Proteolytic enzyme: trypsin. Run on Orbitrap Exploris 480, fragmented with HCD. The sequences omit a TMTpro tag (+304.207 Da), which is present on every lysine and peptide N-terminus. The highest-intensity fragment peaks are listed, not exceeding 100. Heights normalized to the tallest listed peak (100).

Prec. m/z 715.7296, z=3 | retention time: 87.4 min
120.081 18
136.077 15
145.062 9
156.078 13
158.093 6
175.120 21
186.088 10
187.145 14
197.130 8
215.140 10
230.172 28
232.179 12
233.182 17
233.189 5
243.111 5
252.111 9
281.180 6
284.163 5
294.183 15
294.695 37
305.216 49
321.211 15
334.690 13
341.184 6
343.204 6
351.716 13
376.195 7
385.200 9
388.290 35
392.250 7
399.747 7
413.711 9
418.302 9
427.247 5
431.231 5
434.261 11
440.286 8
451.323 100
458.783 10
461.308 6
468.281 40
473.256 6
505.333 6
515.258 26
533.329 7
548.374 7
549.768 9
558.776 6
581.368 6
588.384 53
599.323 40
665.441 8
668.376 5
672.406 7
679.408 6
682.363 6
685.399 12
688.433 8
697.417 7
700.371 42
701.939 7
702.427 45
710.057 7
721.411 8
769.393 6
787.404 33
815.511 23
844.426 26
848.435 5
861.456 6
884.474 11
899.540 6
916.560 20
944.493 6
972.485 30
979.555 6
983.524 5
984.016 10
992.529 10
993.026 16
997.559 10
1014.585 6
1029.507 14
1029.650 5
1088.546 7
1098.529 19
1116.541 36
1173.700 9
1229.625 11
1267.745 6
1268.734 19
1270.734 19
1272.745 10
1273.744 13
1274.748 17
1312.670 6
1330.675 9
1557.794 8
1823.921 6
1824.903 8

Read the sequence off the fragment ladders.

For precursor m/z 715.7296 and charge 3+: neutral mass 2144.167 Da.

y ladder, starting at 19.018 for water plus a proton, read from the C-terminus:
y1 451.323: +432.305 = K(+304.21)
y2 588.384: +137.061 = H
y3 702.427: +114.043 = N
y4 815.511: +113.084 = L/I
y5 916.560: +101.049 = T
y6 1029.650: +113.090 = L/I
y8 1173.700: +144.050 = perhaps G + S (order unknown)
Interval from the last y ion to the full peptide (MH+): 971.47 = an unread stretch

b fragments, read from the N-terminus, starting with one proton (1.007):
b1 468.281: +467.274 = Y with the terminal +304.21
b2 599.323: +131.042 = M
b3 700.371: +101.048 = T
b4 787.404: +87.033 = S
b5 844.426: +57.022 = G
b6 972.485: +128.059 = Q
b7 1029.507: +57.022 = G
b8 1116.541: +87.034 = S
b9 1229.625: +113.084 = L/I
b10 1330.675: +101.050 = T
b12 1557.794: +227.119 = perhaps A + R, or L/I + N, or Q + V (order unknown)
(MH+ - H2O) less the final b ion: 569.37 = perhaps H + K(+304.21) (order unknown)

We match the spectrum to YMTSGQGSLTLNHK, calculated mass 2144.155 Da. Note that the steps do not separate L from I.

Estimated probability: 99%
Annotation:
- Y immonium, 136.077
- internal-SG, 145.062
- internal-GQ-CO, 158.093
- internal-GQ, 186.088
- internal-LT-CO, 187.145
- internal-LT-H2O, 197.130
- internal-LT, 215.140
- internal-GQG, 243.111
- internal-NH, 252.111
- y2++, 294.695
- tag ion, 305.216
- y3-NH3++, 343.204
- y3++, 351.716
- y4-NH3++, 399.747
- a1, 440.286
- y1, 451.323
- y5++, 458.783
- b1, 468.281
- y2, 588.384
- b2, 599.323
- b3-H2O, 682.363
- y3-NH3, 685.399
- b3, 700.371
- y3, 702.427
- prec-NH3+++, 710.057
- b4-H2O, 769.393
- b4, 787.404
- y4, 815.511
- b5, 844.426
- y5-NH3, 899.540
- y5, 916.560
- a6, 944.493
- b6, 972.485
- b7, 1029.507
- y6, 1029.650
- a8, 1088.546
- b8-H2O, 1098.529
- b8, 1116.541
- y8, 1173.700
- b9, 1229.625
- b10-H2O, 1312.670
- b10, 1330.675
- b12, 1557.794